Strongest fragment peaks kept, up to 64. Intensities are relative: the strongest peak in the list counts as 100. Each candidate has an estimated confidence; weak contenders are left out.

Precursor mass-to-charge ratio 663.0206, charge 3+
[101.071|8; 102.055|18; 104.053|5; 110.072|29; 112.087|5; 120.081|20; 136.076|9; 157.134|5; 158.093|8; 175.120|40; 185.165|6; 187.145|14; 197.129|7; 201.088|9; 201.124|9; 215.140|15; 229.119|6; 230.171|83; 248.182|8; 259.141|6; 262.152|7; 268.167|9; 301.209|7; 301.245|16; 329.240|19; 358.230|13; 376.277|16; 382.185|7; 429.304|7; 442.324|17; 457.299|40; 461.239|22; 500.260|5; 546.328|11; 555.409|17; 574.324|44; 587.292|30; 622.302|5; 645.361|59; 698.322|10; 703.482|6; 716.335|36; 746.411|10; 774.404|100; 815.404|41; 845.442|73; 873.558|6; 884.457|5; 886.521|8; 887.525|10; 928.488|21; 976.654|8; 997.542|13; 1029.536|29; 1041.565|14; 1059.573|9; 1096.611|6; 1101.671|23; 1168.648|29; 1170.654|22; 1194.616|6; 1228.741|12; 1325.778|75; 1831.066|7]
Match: (tmt)-AC(cam)LAEAITLVESTHSR
Confidence: secure, 99%
Close rivals: nothing close
Molecular formula: C81[13C]4H144N23[15N]O28S | Calculated mass: 1986.0407 Da | Source protein: Methylmalonic aciduria type A protein, mitochondrial (MMAA, Q8IVH4) | Location: 99-114 | Observed mass: 1986.040 Da | Residues the ladder does not order: T13-H14
Peak identities: 774.404 b5 | 230.171 cleaved tag | 845.442 b6 | 645.361 b4 | 574.324 b3 | 815.404 y7 | 175.120 y1 | 716.335 y6 | 587.292 y5 | 1029.536 y9 | 110.072 immonium H | 461.239 b2 | 928.488 y8 | 102.055 immonium E | 215.140 int. IT | 187.145 int. IT-CO | 1041.565 b8-H2O | 546.328 a3 | 746.411 a5 | 698.322 y6-H2O | 1059.573 b8 | 201.088 int. AE | 201.124 int. VE-CO | 158.093 y1-NH3 | 262.152 y2 | 197.129 int. IT-H2O | 301.209 b1 | 382.185 y3-NH3 | 229.119 int. VE | 500.260 y4 | 112.087 immonium R-NH3

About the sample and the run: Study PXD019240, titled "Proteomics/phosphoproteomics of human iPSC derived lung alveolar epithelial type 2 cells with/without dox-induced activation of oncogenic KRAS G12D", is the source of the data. Material from Homo sapiens was analysed. Sample details: strain: iPSC line with NKX2-1 GFP and SFTPC tdTomato reporters; material: iPSC-derived alveolar epithelial type 2 cells; genotype: doxycycline-inducible KRAS G12D in AAVS1; extract: whole proteome; tmt mix: doxycycline vs vehicle. The proteins underwent trypsin digestion. Run on Q Exactive HF-X. The software merged each recognised isotope cluster into one peak at charge 1.